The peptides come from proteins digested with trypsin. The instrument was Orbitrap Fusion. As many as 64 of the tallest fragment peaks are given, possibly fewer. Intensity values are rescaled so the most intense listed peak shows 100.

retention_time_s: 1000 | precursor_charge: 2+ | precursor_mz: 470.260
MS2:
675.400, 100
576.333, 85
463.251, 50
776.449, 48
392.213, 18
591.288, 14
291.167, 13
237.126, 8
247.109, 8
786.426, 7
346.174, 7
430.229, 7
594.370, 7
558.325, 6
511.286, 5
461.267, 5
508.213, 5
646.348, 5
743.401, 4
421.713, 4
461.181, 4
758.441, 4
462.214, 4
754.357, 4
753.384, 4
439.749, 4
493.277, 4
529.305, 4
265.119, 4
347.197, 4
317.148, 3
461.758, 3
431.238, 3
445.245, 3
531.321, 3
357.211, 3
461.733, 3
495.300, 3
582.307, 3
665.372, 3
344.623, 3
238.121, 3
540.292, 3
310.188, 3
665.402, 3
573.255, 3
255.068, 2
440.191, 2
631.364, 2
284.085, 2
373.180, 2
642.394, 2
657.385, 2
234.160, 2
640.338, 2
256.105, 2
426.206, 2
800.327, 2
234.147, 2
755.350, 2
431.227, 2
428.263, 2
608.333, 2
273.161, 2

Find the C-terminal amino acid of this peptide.
Lysine, written K.

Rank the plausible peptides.
YTVIATGSK (confidence 99%)

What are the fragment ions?
y2 at 234.15; y3 at 291.17; y4 at 392.21; y5 at 463.25; y6 at 576.33; y7 at 675.40; y8 at 776.45; b2 at 265.12; y3-H2O at 273.16; y5-H2O at 445.25; y6-H2O at 558.33; y7-H2O at 657.39; y8-H2O at 758.44; b2-H2O at 247.11; b3-H2O at 346.17; a2 at 237.13; internal ATGS at 317.15

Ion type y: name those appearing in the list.
y2, y3, y4, y5, y6, y7 and y8.

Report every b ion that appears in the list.
b2.